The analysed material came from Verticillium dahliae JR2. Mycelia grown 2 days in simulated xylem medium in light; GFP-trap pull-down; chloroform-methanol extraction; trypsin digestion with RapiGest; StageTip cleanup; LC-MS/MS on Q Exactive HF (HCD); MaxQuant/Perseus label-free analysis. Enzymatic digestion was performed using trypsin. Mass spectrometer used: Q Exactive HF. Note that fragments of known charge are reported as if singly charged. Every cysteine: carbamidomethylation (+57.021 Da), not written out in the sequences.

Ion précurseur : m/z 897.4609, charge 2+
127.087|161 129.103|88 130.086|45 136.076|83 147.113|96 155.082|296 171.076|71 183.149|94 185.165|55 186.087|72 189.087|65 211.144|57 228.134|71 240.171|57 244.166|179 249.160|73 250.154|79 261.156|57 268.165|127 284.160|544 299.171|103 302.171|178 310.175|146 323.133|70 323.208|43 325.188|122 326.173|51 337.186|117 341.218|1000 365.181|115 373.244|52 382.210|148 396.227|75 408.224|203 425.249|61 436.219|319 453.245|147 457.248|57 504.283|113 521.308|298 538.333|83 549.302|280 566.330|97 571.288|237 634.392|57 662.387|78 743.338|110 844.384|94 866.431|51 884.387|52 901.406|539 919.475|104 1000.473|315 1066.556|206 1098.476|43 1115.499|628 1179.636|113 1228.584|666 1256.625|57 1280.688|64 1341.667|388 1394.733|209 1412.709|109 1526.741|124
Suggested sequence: GPLNALIDVGTGDNFYK (99%)
Chemical formula: C81H124N20O26; Mass error: +4.3 ppm; Intensity explained: 62%; Cleavages seen: 14 of 16; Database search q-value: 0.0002; Precursor neutral mass: 1792.907 Da
Peak assignments: 127.087 is a2, 129.103 is y1-18, 130.086 is y1-17, 136.076 is imm(Y), 147.113 is y1, 155.082 is b2, 183.149 is internal PL-28, 186.087 is internal NA, 211.144 is internal PL, 228.134 is internal LN, 240.171 is a3, 250.154 is b3-18, 268.165 is b3, 299.171 is internal LNA, 310.175 is y2, 325.188 is internal PLN, 365.181 is b4-17, 382.210 is b4, 396.227 is internal PLNA, 425.249 is a5, 436.219 is b5-17, 453.245 is b5, 457.248 is y3, 538.333 is a6, 549.302 is b6-17, 566.330 is b6, 571.288 is y4, 662.387 is b7-17, 743.338 is y6, 844.384 is y7, 884.387 is y8-17, 901.406 is y8, 1000.473 is y9, 1098.476 is y10-17, 1115.499 is y10, 1228.584 is y11, 1341.667 is y12, 1412.709 is y13, 1526.741 is y14